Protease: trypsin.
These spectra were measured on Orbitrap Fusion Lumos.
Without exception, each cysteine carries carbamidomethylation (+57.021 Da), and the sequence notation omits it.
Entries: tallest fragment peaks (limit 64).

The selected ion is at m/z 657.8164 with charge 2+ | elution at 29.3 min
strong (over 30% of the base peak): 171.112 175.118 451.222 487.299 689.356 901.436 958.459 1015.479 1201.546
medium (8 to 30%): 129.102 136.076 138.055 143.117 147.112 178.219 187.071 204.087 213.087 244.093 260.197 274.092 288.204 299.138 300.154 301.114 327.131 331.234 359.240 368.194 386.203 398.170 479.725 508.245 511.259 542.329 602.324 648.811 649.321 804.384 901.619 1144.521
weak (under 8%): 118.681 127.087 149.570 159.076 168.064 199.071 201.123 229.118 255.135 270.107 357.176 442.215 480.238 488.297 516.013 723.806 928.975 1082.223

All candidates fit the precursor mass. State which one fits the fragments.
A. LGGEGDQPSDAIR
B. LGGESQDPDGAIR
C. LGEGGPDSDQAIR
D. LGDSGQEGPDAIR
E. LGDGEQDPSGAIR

The answer is C.

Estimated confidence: near certain
Assignments: 175.118 = y1; 288.204 = y2; 359.240 = y3; 487.299 = y4; 602.324 = y5; 689.356 = y6; 804.384 = y7; 901.436 = y8; 451.222 = y8^2+; 958.459 = y9; 1015.479 = y10; 508.245 = y10^2+; 1144.521 = y11; 1201.546 = y12; 171.112 = b2; 300.154 = b3; 357.176 = b4; 442.215 = y8-18^2+; 143.117 = a2; 648.811 = prec-18^2+; 159.076 = int GE-28; 187.071 = int GE; 213.087 = int PD; 244.093 = int DQ; 270.107 = int GPD; 301.114 = int GEGG; 327.131 = int GGPD